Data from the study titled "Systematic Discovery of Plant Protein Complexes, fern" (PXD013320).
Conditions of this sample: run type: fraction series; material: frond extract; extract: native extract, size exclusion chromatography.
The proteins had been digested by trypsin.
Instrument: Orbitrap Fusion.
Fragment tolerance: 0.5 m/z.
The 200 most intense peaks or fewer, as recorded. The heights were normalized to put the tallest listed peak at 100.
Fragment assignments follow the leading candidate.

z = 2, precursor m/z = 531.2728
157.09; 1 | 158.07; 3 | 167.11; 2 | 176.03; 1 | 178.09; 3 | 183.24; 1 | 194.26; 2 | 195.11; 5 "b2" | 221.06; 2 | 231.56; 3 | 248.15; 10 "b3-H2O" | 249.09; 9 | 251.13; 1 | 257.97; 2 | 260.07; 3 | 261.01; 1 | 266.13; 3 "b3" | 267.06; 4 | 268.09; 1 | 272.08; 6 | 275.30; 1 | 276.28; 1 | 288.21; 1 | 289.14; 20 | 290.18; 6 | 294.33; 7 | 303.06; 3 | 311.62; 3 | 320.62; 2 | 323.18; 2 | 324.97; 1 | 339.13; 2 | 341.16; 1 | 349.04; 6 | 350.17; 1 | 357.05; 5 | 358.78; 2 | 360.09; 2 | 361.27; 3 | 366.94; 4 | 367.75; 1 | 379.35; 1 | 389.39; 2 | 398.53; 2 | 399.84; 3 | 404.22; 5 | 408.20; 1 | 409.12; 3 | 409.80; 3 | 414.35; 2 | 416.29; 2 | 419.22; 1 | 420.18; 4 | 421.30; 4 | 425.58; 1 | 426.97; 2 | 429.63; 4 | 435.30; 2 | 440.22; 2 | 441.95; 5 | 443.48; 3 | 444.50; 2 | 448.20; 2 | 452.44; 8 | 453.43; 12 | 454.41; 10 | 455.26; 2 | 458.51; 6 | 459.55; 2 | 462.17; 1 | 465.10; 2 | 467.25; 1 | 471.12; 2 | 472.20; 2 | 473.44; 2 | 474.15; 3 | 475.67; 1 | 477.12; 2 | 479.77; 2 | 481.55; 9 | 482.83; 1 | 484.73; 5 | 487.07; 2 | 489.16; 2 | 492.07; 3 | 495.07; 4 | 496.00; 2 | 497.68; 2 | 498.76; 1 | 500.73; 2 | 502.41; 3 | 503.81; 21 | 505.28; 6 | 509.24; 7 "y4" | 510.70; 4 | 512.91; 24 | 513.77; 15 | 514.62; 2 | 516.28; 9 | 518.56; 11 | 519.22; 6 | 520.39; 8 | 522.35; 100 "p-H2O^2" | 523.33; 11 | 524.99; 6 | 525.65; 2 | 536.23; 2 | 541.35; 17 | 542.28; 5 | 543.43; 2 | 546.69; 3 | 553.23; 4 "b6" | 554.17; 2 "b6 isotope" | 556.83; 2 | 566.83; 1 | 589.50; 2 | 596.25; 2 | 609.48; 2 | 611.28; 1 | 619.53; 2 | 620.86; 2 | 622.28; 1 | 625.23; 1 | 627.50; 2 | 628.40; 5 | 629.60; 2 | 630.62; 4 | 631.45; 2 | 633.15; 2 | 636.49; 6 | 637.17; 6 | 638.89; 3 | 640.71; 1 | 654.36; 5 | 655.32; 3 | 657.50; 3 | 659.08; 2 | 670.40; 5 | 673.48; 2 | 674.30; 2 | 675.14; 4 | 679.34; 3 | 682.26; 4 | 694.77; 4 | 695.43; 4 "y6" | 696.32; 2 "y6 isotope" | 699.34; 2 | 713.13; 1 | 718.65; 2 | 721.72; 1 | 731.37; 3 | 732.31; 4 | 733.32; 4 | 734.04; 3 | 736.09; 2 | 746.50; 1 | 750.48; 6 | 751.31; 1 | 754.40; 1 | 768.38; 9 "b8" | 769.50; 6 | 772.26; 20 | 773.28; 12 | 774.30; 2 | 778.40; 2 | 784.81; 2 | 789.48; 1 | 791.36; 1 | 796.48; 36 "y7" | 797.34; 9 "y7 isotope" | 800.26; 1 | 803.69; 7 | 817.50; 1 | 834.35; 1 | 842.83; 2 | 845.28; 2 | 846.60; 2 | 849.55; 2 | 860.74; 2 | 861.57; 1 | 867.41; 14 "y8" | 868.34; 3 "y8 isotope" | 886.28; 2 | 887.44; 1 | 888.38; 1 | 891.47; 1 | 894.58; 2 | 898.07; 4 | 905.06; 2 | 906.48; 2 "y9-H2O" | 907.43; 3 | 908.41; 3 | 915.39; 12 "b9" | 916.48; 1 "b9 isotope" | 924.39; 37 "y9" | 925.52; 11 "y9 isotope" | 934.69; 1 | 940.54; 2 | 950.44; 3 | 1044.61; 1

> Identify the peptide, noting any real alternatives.
HGATSVSQFK
ID confidence: 99%

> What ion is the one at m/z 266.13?
It is b3 at m/z 266.13: the first 3 residues (HGA), charge 1+.

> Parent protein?
glutamate--tRNA ligase (KP509_05G077500, A0A8T2UUV4), residues 340 to 349.

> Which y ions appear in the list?
y4, y6, y7, y8 and y9.